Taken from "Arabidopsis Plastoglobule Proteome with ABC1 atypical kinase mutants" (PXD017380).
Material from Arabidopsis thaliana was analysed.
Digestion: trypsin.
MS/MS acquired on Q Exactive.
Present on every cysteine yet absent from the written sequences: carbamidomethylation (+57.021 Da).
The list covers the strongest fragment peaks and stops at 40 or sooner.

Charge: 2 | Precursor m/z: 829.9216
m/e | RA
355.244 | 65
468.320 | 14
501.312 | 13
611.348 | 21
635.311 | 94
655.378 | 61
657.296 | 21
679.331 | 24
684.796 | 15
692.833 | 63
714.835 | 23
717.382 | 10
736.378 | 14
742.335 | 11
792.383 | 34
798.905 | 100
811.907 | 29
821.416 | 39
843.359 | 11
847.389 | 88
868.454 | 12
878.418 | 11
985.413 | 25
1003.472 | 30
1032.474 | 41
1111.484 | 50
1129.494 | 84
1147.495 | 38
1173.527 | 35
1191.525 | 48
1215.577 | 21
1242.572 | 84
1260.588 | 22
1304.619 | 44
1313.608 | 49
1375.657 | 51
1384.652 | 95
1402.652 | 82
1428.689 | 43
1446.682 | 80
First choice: LVAAIDGQPDPGGPTVK, carrying an aluminium ion in place of three protons (+23.958 Da) at an undetermined site
Match confidence: very likely, 90%
Organism: Arabidopsis thaliana | Observed mass: 1657.829 Da
Matched peaks:
mz,ion
1446.682,y15
655.378,y7
1375.657,y14
1191.525,y12
1304.619,y13
1428.689,y15-H2O
821.416,precursor-NH3 2+
1173.527,y12-H2O
792.383,b8
679.331,y14-H2O 2+
714.835,y15-H2O 2+
1215.577,b13
468.320,b5
501.312,y5